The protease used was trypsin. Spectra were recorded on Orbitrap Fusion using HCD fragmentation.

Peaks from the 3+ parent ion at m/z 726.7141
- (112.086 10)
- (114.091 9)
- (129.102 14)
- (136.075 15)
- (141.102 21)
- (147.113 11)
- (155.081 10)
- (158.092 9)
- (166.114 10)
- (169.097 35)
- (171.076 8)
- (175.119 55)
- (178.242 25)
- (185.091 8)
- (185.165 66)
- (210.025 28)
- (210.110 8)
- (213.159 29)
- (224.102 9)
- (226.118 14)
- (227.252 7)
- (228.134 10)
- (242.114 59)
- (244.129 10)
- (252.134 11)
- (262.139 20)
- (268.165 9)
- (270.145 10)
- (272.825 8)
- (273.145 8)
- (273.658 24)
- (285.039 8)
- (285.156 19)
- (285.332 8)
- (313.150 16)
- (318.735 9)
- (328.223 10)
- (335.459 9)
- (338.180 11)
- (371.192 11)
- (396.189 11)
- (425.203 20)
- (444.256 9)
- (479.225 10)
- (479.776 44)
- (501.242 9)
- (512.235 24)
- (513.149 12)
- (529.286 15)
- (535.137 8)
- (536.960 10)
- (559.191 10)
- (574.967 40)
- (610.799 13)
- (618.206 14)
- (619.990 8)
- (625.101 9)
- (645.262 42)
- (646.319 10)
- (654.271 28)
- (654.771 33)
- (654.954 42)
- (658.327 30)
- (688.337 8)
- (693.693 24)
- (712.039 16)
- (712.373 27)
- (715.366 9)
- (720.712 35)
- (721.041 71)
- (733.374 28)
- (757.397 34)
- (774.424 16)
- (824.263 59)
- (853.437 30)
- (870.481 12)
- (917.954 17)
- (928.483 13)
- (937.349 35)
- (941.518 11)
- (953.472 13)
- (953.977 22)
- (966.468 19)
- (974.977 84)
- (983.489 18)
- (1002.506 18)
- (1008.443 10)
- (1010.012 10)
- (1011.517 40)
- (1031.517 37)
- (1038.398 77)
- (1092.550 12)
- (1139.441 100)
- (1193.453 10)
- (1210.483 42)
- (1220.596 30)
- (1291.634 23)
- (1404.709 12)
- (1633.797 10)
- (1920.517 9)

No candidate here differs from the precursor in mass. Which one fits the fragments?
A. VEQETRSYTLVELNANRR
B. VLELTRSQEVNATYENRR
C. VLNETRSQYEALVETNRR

C fits best.

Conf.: very high, 99%
Fragment ions: imm(R-NH3) (112.086) | imm(Y) (136.075) | y1-NH3 (158.092) | y2++ (166.114) | y1 (175.119) | a2 (185.165) | b2 (213.159) | y4++ (273.658) | y5++ (338.180) | y7++ (444.256) | y8++ (479.776) | int NETR (501.242) | y4-NH3 (529.286) | b10++ (610.799) | b11++ (646.319) | y5-NH3 (658.327) | y17+++ (693.693) | precursor-H2O+++ (720.712) | precursor-NH3+++ (721.041) | y12++ (733.374) | y6-NH3 (757.397) | y6 (774.424) | y14-NH3++ (853.437) | y7-NH3 (870.481) | y15-NH3++ (917.954) | b8 (928.483) | y8-NH3 (941.518) | y16-NH3++ (974.977) | y16++ (983.489) | b17++ (1002.506) | y17-NH3++ (1031.517) | b10 (1220.596) | b11 (1291.634) | b12 (1404.709)